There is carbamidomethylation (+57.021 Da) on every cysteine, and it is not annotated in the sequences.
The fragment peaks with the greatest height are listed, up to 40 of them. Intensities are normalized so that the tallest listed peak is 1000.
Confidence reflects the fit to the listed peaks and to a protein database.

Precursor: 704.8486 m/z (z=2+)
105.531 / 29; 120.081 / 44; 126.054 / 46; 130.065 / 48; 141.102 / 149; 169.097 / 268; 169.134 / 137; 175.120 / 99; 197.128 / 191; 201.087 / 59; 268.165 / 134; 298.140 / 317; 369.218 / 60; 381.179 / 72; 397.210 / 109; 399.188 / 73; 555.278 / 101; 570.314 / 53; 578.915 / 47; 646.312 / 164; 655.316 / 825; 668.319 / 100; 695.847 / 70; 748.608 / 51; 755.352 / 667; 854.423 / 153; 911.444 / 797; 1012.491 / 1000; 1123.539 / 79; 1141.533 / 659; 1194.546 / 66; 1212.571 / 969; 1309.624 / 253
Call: VPAETGVSSCVFR
Estimated probability: 99%
Molecular formula: C60H97N17O20S | Precursor mass error: +0.7 ppm | Explained intensity: 93% | Protein: Transmembrane protein (TGME49_311230, A0A125YPQ0) | Organism: Toxoplasma gondii | Order not fixed by the main ion series: S9-F12
Marked peaks: 120.081 [immonium F], 141.102 [int(PA-CO)], 169.097 [int(PA)], 169.134 [a2], 175.120 [y1], 197.128 [b2], 201.087 [int(AE)], 268.165 [b3], 298.140 [int(PAE)], 397.210 [b4], 399.188 [int(PAET)], 555.278 [b6], 646.312 [y12-H2O²⁺], 655.316 [y12²⁺], 668.319 [y5], 695.847 [prec-H2O²⁺], 755.352 [y6], 854.423 [y7], 911.444 [y8], 1012.491 [y9], 1141.533 [y10], 1212.571 [y11], 1309.624 [y12]

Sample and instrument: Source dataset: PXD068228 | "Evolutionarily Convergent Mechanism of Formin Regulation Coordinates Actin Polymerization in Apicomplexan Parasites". The sample was prepared from Toxoplasma gondii ME49. Experimental condition: strain: ME49; extract: in-gel tryptic digest. Proteolysis was carried out with trypsin. Source instrument: Orbitrap Eclipse.